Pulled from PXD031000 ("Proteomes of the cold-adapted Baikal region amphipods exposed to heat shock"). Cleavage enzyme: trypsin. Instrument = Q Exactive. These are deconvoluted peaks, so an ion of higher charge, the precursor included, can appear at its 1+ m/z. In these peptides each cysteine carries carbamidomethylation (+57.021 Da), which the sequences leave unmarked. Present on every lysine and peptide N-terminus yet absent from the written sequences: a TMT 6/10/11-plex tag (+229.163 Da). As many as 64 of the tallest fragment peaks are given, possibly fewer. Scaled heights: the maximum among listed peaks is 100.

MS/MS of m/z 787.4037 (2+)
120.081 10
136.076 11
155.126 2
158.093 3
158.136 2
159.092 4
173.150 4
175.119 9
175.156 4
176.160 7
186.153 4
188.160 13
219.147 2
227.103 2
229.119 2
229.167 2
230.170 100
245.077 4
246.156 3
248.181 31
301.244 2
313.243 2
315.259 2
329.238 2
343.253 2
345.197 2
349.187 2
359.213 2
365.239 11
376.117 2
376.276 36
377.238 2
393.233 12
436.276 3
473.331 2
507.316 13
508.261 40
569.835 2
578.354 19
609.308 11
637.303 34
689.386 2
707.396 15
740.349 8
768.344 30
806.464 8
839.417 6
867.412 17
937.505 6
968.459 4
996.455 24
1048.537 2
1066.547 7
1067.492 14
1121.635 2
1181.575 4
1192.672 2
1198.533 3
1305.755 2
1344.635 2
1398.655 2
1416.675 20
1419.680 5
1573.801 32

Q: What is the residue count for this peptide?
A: 9 residues in total.

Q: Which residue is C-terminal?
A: Residue: lysine (K).

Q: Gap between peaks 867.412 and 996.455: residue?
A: Observed difference: 129.043. Matching residue: glutamate (E). Residue mass: 129.043.

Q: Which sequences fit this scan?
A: YDEMVEAMK
Confidence: confident

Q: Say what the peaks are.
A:
imm. Y	136.076
int VE	229.119
whole tag	230.170
int DE	245.077
y4-H2O^2	345.197
a1	365.239
int DEM	376.117
y1	376.276
b1	393.233
y2	507.316
b2	508.261
y3	578.354
a3	609.308
b3	637.303
y4-H2O	689.386
y4	707.396
a4	740.349
b4	768.344
y5	806.464
a5	839.417
b5	867.412
y6	937.505
a6	968.459
b6	996.455
y7-H2O	1048.537
y7	1066.547
b7	1067.492
y8	1181.575
b8	1198.533
precursor	1573.801

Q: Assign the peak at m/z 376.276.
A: The signal at m/z 376.276 corresponds to y1, namely the last residue (K), charge 1+.